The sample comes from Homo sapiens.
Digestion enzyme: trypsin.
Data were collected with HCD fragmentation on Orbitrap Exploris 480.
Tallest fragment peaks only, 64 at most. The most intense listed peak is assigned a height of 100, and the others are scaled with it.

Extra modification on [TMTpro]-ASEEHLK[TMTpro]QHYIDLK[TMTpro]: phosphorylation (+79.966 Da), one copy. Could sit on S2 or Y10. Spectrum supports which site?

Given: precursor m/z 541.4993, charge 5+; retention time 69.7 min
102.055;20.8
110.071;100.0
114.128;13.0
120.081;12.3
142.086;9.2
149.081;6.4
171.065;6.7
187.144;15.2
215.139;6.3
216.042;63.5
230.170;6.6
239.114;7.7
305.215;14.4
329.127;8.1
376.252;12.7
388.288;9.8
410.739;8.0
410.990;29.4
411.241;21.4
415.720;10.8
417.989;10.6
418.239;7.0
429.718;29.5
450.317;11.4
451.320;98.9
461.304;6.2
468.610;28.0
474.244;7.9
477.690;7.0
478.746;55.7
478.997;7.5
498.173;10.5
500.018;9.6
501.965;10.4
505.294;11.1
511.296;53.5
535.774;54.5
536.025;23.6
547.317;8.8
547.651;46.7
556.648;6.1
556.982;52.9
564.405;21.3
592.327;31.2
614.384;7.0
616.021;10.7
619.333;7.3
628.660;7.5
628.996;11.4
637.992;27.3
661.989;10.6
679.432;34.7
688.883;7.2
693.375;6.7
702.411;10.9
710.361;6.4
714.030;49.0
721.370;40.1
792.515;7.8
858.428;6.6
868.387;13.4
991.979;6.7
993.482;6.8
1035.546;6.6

There is a fit between b8^3 at 511.296, b9^3 at 556.982 and b4 at 721.370 and Y10, and none between b8^3 at 511.296, b9^3 at 556.982 and b4 at 721.370 and S2. Answer: Y10 ([TMTpro]-ASEEHLK[TMTpro]QHY[Phospho]IDLK[TMTpro]).

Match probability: 99%
Peak annotations: 102.055 is E immonium, 110.071 is H immonium, 216.042 is Y(ph) immonium, 305.215 is whole tag, 376.252 is b1, 429.718 is b5^2, 451.320 is y1, 468.610 is b7^3, 511.296 is b8^3, 556.982 is b9^3, 564.405 is y2, 592.327 is b3, 616.021 is y9^3, 637.992 is b10^3, 679.432 is y3, 693.375 is a4, 702.411 is b7^2, 714.030 is b12^3, 721.370 is b4, 792.515 is y4, 858.428 is b5, 1035.546 is y5